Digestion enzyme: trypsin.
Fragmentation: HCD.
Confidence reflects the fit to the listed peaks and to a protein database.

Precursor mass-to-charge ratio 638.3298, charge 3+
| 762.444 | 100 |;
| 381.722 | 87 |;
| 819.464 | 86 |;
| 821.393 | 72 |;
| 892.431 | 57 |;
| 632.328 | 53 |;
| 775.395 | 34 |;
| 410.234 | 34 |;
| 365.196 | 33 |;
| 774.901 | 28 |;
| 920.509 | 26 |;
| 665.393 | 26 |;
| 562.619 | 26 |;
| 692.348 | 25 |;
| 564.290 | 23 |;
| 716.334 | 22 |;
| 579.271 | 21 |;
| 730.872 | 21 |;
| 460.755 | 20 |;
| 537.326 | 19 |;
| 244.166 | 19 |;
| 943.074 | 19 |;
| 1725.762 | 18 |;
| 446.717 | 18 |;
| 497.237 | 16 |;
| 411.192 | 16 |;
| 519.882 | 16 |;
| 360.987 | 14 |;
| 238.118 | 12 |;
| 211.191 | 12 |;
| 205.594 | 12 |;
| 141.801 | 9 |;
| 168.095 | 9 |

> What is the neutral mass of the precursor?
Result 1911.968 Da; calc: (m/z − 1.00728) × 3.

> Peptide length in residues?
Residue count: 19.

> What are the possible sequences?
AGVHAQQEATTGPGAHRPK 99%

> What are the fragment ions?
244.166 -> y2 | 365.196 -> b4 | 381.722 -> y7++ | 410.234 -> y8++ | 446.717 -> b9++ | 460.755 -> y9++ | 497.237 -> b10++ | 537.326 -> y4 | 562.619 -> y16+++ | 564.290 -> b6 | 632.328 -> precursor-H2O+++ | 665.393 -> y6 | 692.348 -> b7 | 730.872 -> y14-NH3++ | 762.444 -> y7 | 774.901 -> y15++ | 819.464 -> y8 | 821.393 -> b8 | 892.431 -> b9 | 920.509 -> y9